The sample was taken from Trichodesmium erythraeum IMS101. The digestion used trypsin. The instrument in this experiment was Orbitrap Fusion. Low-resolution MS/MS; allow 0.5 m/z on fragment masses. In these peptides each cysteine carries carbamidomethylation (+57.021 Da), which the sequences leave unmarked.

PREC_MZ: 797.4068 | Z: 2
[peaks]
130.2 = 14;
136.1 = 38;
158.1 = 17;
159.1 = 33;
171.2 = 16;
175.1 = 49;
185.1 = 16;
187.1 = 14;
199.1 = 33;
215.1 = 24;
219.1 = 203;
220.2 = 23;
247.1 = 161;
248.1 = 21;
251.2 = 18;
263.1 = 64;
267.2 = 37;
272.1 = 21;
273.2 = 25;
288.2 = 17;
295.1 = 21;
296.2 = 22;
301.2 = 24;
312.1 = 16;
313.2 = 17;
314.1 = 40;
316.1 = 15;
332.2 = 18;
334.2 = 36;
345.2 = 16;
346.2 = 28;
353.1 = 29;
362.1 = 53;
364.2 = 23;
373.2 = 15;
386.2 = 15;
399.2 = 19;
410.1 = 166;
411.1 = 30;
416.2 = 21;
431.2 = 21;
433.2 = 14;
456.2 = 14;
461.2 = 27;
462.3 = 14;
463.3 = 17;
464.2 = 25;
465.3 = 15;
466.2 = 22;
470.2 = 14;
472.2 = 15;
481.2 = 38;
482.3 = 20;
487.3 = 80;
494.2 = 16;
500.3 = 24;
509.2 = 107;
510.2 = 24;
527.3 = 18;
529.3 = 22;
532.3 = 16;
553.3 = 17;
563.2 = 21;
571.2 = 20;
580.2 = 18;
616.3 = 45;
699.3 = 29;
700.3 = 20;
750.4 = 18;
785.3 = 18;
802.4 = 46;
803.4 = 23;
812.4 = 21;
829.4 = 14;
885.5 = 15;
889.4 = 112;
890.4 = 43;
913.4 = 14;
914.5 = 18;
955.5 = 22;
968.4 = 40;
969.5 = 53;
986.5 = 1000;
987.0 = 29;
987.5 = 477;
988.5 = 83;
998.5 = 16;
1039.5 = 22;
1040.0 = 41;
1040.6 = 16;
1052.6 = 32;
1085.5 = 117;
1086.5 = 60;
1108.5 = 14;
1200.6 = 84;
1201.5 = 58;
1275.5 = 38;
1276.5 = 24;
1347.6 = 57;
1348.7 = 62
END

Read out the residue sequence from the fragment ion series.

Taking the precursor at m/z 797.4068 with its charge of 2+, we get a neutral mass of 1592.799 Da.

y-ion ladder, read starting at the C-terminus, from H2O plus a proton (19.018):
y1 175.1: +156.1 = R
y2 288.2: +113.1 = L/I
y3 416.2: +128.0 = K/Q
y4 487.3: +71.1 = A
y5 616.3: +129.0 = E
y6 802.4: +186.1 = W
y7 889.4: +87.0 = S
y8 986.5: +97.1 = P
y9 1085.5: +99.0 = V
y10 1200.6: +115.1 = D
y11 1347.6: +147.0 = F
Gap between the last y ion and the whole peptide (MH+): 246.2 = a gap (could be D + M, or F + V, or M(+15.99) + V, in either order)

From a start of one proton (1.007), the b ions read from the N-terminal end:
b2 247.1: +246.1 = a gap (could be D + M, or F + V, or M(+15.99) + V, in either order)
b4 509.2: +262.1 = a gap (could be D + F, or D + M(+15.99), or M + M, or V + Y, in either order)

Reading, N- to C-terminus: [246.1]FDVPSWEA(K/Q)LR (unresolved stretches are given as masses). Each L may be isoleucine.

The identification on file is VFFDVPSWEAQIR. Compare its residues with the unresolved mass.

- VF: calculated 246.137, observed 246.1
The whole peptide comes to 1592.799 Da, against 1592.799 measured.

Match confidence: 99%
Peak labels: [(986.5, "y8"), (219.1, "a2"), (247.1, "b2"), (1085.5, "y9"), (889.4, "y7"), (509.2, "b4"), (1200.6, "y10"), (487.3, "y4"), (1086.5, "y9+i"), (1201.5, "y10+i"), (1347.6, "y11"), (969.5, "y8-NH3"), (175.1, "y1"), (802.4, "y6"), (616.3, "y5"), (890.4, "y7+i"), (968.4, "y8-H2O"), (481.2, "a4"), (159.1, "W immonium"), (510.2, "b4+i"), (803.4, "y6+i"), (416.2, "y3"), (288.2, "y2")]